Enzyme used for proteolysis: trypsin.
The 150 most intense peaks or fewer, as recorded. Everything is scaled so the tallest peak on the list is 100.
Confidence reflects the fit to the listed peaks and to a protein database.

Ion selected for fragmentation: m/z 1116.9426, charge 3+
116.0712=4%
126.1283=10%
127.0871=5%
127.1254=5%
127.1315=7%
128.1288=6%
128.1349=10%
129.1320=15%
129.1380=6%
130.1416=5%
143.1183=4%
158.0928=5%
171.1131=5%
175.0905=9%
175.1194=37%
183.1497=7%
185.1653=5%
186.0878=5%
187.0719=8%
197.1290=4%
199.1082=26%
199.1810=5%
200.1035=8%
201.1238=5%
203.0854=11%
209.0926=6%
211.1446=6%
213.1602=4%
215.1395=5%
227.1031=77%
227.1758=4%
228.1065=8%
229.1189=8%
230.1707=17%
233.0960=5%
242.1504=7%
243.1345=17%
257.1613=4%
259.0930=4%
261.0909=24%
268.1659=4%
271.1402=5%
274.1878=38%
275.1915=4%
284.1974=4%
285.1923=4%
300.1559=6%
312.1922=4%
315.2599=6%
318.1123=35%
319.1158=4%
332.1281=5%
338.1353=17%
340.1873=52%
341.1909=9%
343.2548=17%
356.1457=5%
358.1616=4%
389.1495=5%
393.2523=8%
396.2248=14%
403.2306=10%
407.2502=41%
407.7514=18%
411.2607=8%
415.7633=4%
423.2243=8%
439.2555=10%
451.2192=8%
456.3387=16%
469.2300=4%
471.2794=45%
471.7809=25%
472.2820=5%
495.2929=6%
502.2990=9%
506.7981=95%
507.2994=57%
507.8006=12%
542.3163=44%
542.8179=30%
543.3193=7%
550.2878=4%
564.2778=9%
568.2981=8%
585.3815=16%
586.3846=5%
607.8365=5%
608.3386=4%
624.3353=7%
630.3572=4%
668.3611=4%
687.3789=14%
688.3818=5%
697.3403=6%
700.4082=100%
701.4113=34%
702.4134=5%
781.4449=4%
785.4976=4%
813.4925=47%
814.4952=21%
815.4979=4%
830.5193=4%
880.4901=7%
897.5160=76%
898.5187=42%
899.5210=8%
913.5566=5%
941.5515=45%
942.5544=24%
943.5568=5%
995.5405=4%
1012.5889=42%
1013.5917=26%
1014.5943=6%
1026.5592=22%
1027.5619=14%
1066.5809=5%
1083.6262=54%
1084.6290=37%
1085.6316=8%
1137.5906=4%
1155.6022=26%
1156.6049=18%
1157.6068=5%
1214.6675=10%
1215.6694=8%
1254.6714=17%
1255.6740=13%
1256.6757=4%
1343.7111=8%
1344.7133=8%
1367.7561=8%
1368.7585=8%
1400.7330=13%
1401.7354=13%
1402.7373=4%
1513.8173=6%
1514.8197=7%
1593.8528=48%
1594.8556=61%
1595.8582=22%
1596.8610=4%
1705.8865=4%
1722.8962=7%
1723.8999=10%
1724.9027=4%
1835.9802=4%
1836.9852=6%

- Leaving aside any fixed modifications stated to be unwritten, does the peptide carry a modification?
  Yes, it is modified: a TMT 6/10/11-plex tag on the N-terminus.

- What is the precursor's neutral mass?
  Applying (m/z − 1.00728) × 3 yields 3347.806 Da.

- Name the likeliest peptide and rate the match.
  (+229.16)-LLEDIQAAMEGLLEPELVEEPLGQVEVR
Confidence in the match: 0.90
Not ruled out: nothing close

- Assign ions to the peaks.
  y1 at 175.1194 | y2 at 274.1878 | y3 at 403.2306 | y4 at 502.2990 | y5 at 630.3572 | y6 at 687.3789 | y8 at 897.5160 | y9 at 1026.5592 | y10 at 1155.6022 | y11 at 1254.6714 | y12 at 1367.7561 | y14 at 1593.8528 | y15 at 1722.8962 | y16 at 1835.9802 | b1 at 343.2548 | b2 at 456.3387 | b3 at 585.3815 | b4 at 700.4082 | b5 at 813.4925 | b6 at 941.5515 | b7 at 1012.5889 | b8 at 1083.6262 | b9 at 1214.6675 | b10 at 1343.7111 | b11 at 1400.7330 | b12 at 1513.8173 | y1-17 at 158.0928 | y2-17 at 257.1613 | y8-17 at 880.4901 | y10-18 at 1137.5906 | a1 at 315.2599 | a5 at 785.4976 | a6 at 913.5566 | GL-28 internal at 143.1183 | GL internal at 171.1131 | AM-28 internal at 175.0905 | PL-28 internal at 183.1497 | LV-28 internal at 185.1653 | GQ internal at 186.0878 | EG internal at 187.0719 | EP-28 internal at 199.1082 | LL-28 internal at 199.1810 | QA internal at 200.1035 | DI-28 internal at 201.1238 | AM internal at 203.0854 | EP-18 internal at 209.0926 | PL internal at 211.1446 | LV internal at 213.1602 | LE-28 internal at 215.1395 | EP internal at 227.1031 | LL internal at 227.1758 | DI internal at 229.1189 | ME-28 internal at 233.0960 | IQ internal at 242.1504 | LE internal at 243.1345 | EE internal at 259.0930 | ME internal at 261.0909 | PLG internal at 268.1659 | QAA internal at 271.1402 | GLL internal at 284.1974 | EGL internal at 300.1559 | MEG internal at 318.1123 | AME internal at 332.1281 | EPE-18 internal at 338.1353 | LEP internal at 340.1873 | EPE internal at 356.1457 | LED internal at 358.1616 | AMEG internal at 389.1495 | PLGQ internal at 396.2248 | PELV internal at 439.2555 | LEPE internal at 469.2300 | PLGQV internal at 495.2929 | PELVE internal at 568.2981 | PLGQVE internal at 624.3353 | PELVEE internal at 697.3403 | whole tag at 230.1707 | reporter ion at 126.1283 | reporter ion at 127.1254 | reporter ion at 127.1315 | reporter ion at 128.1288 | reporter ion at 128.1349 | reporter ion at 129.1320 | reporter ion at 129.1380 | reporter ion at 130.1416 | EP internal M+1 at 228.1065 | y2 M+1 at 275.1915 | MEG internal M+1 at 319.1158 | LEP internal M+1 at 341.1909 | b3 M+1 at 586.3846 | y6 M+1 at 688.3818 | b4 M+1 at 701.4113 | b4 M+2 at 702.4134 | b5 M+1 at 814.4952 | b5 M+2 at 815.4979 | y8 M+1 at 898.5187 | y8 M+2 at 899.5210 | b6 M+1 at 942.5544 | b6 M+2 at 943.5568 | b7 M+1 at 1013.5917 | b7 M+2 at 1014.5943 | y9 M+1 at 1027.5619 | b8 M+1 at 1084.6290 | b8 M+2 at 1085.6316 | y10 M+1 at 1156.6049 | y10 M+2 at 1157.6068 | b9 M+1 at 1215.6694 | y11 M+1 at 1255.6740 | y11 M+2 at 1256.6757 | b10 M+1 at 1344.7133 | y12 M+1 at 1368.7585 | b11 M+1 at 1401.7354 | b11 M+2 at 1402.7373 | b12 M+1 at 1514.8197 | y14 M+1 at 1594.8556 | y14 M+2 at 1595.8582 | y14 M+3 at 1596.8610 | y15 M+1 at 1723.8999 | y15 M+2 at 1724.9027 | y16 M+1 at 1836.9852
Likely interfering peptide: (+229.16)-GFYALVDAILDSPEYIAAFGEDTVPYER, charge 3, m/z 1117.57; its peaks: y4 at 564.2778 | b4 at 668.3611 | b5 at 781.4449 | b7 at 995.5405 | b8 at 1066.5809